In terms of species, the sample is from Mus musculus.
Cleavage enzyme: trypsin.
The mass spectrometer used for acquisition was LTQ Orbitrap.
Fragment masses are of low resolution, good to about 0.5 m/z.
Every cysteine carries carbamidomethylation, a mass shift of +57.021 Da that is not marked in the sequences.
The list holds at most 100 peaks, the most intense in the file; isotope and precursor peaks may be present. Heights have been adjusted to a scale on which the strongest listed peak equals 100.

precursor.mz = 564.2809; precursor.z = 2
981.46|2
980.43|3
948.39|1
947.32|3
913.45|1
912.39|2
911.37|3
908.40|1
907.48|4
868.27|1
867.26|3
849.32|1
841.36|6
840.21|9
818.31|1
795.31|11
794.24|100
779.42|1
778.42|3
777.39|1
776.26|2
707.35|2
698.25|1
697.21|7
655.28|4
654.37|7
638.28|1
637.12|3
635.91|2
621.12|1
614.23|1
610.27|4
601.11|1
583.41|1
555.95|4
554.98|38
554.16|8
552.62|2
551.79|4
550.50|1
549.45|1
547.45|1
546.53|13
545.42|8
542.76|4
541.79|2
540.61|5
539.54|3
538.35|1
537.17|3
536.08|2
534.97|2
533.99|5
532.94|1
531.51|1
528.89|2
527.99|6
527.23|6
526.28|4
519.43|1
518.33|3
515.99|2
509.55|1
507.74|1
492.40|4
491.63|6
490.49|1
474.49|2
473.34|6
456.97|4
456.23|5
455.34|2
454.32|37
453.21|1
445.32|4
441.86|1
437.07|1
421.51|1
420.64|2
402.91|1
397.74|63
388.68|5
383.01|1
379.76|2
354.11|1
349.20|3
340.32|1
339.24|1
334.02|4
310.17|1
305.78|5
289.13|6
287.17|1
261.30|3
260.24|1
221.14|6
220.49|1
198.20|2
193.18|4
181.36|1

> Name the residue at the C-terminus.
Arginine, i.e. R.

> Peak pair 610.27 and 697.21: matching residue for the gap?
The interval measures 86.94 and matches serine (S), residue mass 87.03.

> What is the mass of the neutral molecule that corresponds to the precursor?
First m/z − 1.00728, then × 2: 1126.547 Da.

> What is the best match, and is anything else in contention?
GYLPSHYER[Label:13C(6)]
ID confidence: 0.99

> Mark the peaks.
473.34 y3+, 610.27 y4+, 697.21 y5+, 794.24 y6+, 397.74 y6++, 907.48 y7+, 454.32 y7++, 221.14 b2+, 334.02 b3+, 518.33 b5+, 947.32 b8+, 456.23 y3-NH3+, 193.18 a2+, 554.98 precursor-H2O++, 474.49 y3+ 13C, 698.25 y5+ 13C, 795.31 y6+ 13C, 908.40 y7+ 13C, 948.39 b8+ 13C

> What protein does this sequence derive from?
Pre-mRNA-processing-splicing factor 8 (Prpf8, Q99PV0), residues 2250 to 2258.

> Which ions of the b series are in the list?
b2, b3, b5 and b8.